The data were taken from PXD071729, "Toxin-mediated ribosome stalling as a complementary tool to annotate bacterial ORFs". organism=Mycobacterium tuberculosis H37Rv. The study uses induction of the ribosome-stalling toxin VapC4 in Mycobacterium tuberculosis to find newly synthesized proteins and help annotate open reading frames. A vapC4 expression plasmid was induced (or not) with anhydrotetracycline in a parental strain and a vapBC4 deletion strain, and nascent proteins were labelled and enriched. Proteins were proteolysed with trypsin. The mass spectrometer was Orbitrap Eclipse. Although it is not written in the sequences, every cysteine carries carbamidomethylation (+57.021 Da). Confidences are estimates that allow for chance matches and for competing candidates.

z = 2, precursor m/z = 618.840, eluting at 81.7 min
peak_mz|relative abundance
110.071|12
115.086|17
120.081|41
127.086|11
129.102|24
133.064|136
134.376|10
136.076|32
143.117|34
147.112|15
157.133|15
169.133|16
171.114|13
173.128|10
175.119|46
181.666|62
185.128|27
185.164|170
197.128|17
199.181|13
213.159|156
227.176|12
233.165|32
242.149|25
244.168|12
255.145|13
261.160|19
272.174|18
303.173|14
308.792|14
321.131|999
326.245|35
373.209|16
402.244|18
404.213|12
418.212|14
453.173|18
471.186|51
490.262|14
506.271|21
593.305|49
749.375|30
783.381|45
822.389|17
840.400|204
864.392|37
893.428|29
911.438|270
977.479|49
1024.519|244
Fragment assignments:
- 175.119: y1 +R
- 272.174: y2 +P
- 506.271: y4 +AY
- 593.305: y5 +S
- 783.381: y6 +W(kyn)
- 840.400: y7 +G
- 911.438: y8 +A
- 1024.519: y9 +I
- 213.159: b2 +VI
- 326.245: b3 +I
- 255.145: y2-NH3
- 418.212: y3-NH3
- 822.389: y7-H2O
- 893.428: y8-H2O
- 185.164: a2
- 157.133: internal IA-CO
- 185.128: internal IA
- 199.181: internal II-CO
- 227.176: internal II
- 242.149: internal IAG
- 136.076: imm(Y)
Shortlist:
1) VIIAGW(kyn)SAYPR (prob. 90%)
Elemental formula: C58H89N15O15
Share of listed intensity explained: 45%
Protein: Serine hydroxymethyltransferase 1 (glyA1, P9WGI9)